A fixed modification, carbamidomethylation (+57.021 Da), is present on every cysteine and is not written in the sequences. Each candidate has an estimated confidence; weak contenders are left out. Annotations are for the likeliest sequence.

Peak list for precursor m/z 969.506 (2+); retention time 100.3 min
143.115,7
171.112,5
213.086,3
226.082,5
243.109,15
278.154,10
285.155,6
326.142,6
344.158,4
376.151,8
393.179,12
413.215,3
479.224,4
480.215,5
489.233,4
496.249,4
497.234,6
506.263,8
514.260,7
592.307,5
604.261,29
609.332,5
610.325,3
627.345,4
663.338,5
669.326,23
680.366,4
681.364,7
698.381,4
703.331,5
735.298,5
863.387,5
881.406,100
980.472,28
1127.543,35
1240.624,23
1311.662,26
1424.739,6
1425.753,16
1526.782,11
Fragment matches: 278.15: y2 +MK | 393.18: y3 +D | 506.26: y4 +L | 669.33: y5 +Y | 881.41: y7 +PD | 980.47: y8 +V | 1127.54: y9 +F | 1240.62: y10 +L | 1311.66: y11 +A | 1424.74: y12 +L | 171.11: b2 +GI | 285.16: b3 +N | 413.22: b4 +Q | 514.26: b5 +T | 627.35: b6 +L | 698.38: b7 +A | 376.15: y3-NH3 | 489.23: y4-NH3 | 863.39: y7-H2O | 496.25: b5-H2O | 497.23: b5-NH3 | 609.33: b6-H2O | 680.37: b7-H2O | 143.12: a2 | 213.09: int(PD) | 243.11: int(NQ) | 326.14: int(NQT-H2O) | 344.16: int(NQT) | 604.26: int(PDYLD) | 735.30: int(PDYLDM)
Sequence: GINQTLALFVPDYLDMK (99%)
Modified residues: none
Elemental formula: C89H140N20O26S
Theoretical neutral mass: 1936.9968 Da
Intensity explained: 86%
Cleavages seen: 13 of 16
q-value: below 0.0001
Protein: Mitochondrial acidic protein MAM33 (SMACR_06428, A0A8S8ZDT6)
Position in protein: 239-255

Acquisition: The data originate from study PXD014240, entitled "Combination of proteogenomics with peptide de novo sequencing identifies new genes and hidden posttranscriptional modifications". The sample derives from Sordaria macrospora. Recorded for this sample: strain: R19027 (wild type); genotype: wild type; genome: PRJNA391581; material: mycelium; time: 7 days; medium: BMM liquid medium; method: trypsin digestion, pH 8. Proteolytic enzyme: trypsin.